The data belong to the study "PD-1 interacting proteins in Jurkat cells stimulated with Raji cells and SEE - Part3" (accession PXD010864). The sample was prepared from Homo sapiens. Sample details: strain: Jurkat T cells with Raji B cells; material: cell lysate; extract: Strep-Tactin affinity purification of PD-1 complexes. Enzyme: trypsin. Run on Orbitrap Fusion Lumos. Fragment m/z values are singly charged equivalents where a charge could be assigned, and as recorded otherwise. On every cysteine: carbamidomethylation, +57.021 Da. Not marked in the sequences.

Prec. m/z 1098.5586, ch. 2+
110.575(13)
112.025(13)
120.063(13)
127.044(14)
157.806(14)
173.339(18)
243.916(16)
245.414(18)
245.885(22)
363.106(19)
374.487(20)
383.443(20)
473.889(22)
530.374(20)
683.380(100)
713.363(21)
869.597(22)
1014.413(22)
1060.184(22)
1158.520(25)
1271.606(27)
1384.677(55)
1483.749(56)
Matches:
1. AARDELGLGGDSLEAMPVPAAR (prob. 60%)
2. other (prob. 40%)
Measured neutral mass: 2195.103 Da
What each peak is: 713.363: b7 | 1384.677: b14 | 1483.749: y15